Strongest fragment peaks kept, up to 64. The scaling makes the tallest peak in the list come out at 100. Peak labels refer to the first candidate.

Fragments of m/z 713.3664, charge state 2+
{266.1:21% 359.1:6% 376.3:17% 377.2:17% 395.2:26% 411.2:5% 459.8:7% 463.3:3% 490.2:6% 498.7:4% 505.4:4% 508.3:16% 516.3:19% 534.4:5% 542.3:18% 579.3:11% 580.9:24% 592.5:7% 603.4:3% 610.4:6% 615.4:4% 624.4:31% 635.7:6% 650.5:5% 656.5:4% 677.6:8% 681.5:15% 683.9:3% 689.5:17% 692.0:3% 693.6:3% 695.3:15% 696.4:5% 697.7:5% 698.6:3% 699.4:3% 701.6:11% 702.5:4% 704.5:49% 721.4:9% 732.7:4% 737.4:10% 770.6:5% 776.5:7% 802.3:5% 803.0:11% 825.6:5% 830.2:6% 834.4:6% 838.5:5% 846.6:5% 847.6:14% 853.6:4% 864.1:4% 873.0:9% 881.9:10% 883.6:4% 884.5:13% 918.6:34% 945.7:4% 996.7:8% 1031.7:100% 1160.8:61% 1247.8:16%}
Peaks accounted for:
y(2)+	266.1
y(3)-H2O+	377.2
y(3)+	395.2
y(4)-H2O+	490.2
y(4)+	508.3
b(3)+	542.3
y(5)+	579.3
b(4)+	689.5
prec-H2O++	704.5
y(7)+	737.4
b(5)+	776.5
b(6)+	847.6
y(8)+	884.5
b(7)+	918.6
b(8)+	1031.7
b(9)+	1160.8
b(10)+	1247.8
Match: [TMT6plex]-LQAFSAAIESC[Carbamidomethyl], very strong, 99%
Theoretical neutral mass: 1424.7173 Da | Bonds covered: 8 of 10 | Protein match: Peptidyl-prolyl cis-trans isomerase FKBP4 (FKBP4, Q02790) | Residues: 332-342 | Protein's organism: Homo sapiens | Order not shown by the fragments: L1-A3

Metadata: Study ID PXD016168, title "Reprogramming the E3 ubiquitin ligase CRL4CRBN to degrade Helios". Derived from Homo sapiens. The sample: run type: fraction series; strain: Jurkat; material: cells; health: T-cell acute lymphoblastic leukemia cell line; time: 4 hours; tmt channels: vehicle (DMSO) x3, ALV1 1 µM, ALV2 1 µM; fraction: 19. The sample was digested using trypsin. Which instrument and fragmentation? Orbitrap Fusion Lumos and CID. MS2 resolution: low (0.5 m/z tolerance).